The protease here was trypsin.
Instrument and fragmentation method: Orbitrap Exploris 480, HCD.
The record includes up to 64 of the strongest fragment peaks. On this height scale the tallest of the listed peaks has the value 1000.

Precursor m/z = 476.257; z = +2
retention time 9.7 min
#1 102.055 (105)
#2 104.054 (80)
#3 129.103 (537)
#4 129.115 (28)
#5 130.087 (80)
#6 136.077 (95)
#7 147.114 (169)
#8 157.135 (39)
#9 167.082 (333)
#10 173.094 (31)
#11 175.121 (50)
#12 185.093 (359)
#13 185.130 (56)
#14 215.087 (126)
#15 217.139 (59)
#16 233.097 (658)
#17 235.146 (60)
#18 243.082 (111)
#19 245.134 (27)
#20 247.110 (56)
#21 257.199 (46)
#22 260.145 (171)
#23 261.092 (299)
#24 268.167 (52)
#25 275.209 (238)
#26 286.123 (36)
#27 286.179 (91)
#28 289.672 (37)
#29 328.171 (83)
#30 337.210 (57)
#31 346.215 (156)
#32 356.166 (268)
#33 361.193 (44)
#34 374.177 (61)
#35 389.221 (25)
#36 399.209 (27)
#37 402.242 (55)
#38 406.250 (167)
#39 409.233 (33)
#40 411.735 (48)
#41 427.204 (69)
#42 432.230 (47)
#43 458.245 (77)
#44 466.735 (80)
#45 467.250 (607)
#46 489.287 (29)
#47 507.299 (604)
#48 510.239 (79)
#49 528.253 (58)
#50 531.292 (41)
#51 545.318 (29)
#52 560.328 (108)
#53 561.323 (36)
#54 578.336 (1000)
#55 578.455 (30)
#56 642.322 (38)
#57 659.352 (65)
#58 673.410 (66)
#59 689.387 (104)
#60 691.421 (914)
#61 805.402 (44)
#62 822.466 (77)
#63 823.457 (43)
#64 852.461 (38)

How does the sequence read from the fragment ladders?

The precursor sits at m/z 476.257 with charge 2+, so the neutral mass is 950.499 Da.

y series from the C-terminal end, starting value H2O + H+ (19.018):
y1 147.114: +128.096 = K
y2 275.209: +128.095 = K
y3 406.250: +131.041 = M
y4 507.299: +101.049 = T
y5 578.336: +71.037 = A
y6 691.421: +113.085 = L/I
y7 822.466: +131.045 = M
Step from the last y ion to MH+: 129.04 = E

b ladder from the N-terminus, baseline proton = 1.007:
b2 261.092: +260.085 = a gap that fits E + M (order open)
b3 374.177: +113.085 = L/I
b 805.402: +431.225 = an unresolved gap
Remainder from the last b ion to MH+ minus water: 128.09 = K

This spectrum was matched to EMLATMKK, which has a computed mass of 950.493 Da. These steps cannot tell L from I.

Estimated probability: 99%
Assigned peaks: 578.336: y5, 691.421: y6, 233.097: a2, 467.250: precursor-H2O^2, 507.299: y4, 129.103: y1-H2O, 261.092: b2, 356.166: b3-H2O, 275.209: y2, 260.145: int. MK, 147.114: y1, 406.250: y3, 346.215: y6^2, 243.082: b2-H2O, 560.328: y5-H2O, 102.055: a1, 286.179: int. LAT, 104.054: immonium M, 130.087: y1-NH3, 822.466: y7, 427.204: b4-H2O, 673.410: y6-H2O, 374.177: b3, 217.139: int. ML-CO, 528.253: b5-H2O, 337.210: y6-H2O^2, 185.130: int. LA, 268.167: int. LAT-H2O, 411.735: y7^2, 432.230: int. ATMK, 257.199: y2-H2O, 361.193: int. TMK, 805.402: b7, 157.135: int. LA-CO, 289.672: y5^2, 173.094: int. AT, 489.287: y4-H2O, 245.134: int. ML, 389.221: y3-NH3